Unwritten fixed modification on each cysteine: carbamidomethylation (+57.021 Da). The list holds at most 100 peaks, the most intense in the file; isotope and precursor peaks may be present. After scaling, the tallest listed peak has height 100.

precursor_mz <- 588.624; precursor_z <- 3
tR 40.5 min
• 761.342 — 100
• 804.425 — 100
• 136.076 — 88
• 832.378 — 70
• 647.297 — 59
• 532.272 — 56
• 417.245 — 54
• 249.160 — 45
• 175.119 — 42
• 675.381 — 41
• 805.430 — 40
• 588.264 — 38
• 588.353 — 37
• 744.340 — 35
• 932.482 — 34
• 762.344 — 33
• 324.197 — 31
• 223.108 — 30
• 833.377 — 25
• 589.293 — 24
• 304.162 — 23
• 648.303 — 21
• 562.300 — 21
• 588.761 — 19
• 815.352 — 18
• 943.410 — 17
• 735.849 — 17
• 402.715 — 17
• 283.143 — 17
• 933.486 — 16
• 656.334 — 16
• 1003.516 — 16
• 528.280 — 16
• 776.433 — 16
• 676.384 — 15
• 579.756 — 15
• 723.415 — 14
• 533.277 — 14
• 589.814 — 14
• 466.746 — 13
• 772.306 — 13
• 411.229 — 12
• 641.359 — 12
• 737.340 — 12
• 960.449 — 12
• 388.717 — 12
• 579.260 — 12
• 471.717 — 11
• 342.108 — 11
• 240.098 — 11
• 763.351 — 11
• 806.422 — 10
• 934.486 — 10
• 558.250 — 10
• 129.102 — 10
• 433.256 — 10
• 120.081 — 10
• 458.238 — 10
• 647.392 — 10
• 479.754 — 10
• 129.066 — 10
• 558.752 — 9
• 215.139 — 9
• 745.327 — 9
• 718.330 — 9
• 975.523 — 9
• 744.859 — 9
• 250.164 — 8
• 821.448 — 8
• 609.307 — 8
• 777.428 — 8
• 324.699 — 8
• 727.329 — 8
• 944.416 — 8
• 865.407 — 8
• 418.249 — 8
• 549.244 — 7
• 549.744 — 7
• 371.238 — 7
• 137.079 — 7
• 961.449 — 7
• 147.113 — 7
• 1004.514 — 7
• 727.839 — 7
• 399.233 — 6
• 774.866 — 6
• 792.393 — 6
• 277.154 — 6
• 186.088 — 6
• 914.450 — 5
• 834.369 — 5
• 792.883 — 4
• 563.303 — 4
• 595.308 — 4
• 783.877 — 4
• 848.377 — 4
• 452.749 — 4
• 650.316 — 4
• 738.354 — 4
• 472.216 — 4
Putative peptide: YIRELEQANDDLER 99%
Modifications: none
Theoretical neutral mass: 1762.8486 Da
Protein: Nuclear distribution protein nudE homolog 1 (NDE1, Q9NXR1)
Neutral mass: 1762.850 Da
Order not shown by the fragments: Y1-I2
Marked peaks: 761.34 y6, 804.43 b6, 136.08 Y immonium, 832.38 y7, 647.30 y5, 532.27 y4, 417.25 y3, 249.16 a2, 175.12 y1, 675.38 b5, 805.43 b6+i, 932.48 b7, 762.34 y6+i, 833.38 y7+i, 304.16 y2, 648.30 y5+i, 562.30 b4, 815.35 y7-17, 943.41 y8-17, 735.85 y12-17^2, 402.72 b6^2, 933.49 b7+i, 1003.52 b8, 528.28 internal RELE, 776.43 a6, 676.38 b5+i, 533.28 y4+i, 466.75 b7^2, 471.72 y8-18^2, 763.35 y6+2i, 934.49 b7+2i, 433.26 b3, 647.39 a5, 975.52 a8, 250.16 a2+i, 944.42 y8-17+i, 418.25 y3+i, 137.08 Y immonium+i, 1004.51 b8+i, 399.23 y3-18, 792.39 y13-17^2, 277.15 b2, 186.09 internal AN, 563.30 b4+i, 472.22 y8-18^2+i

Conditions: Organism of origin: Homo sapiens. Proteolysis: trypsin. Fragmentation = HCD.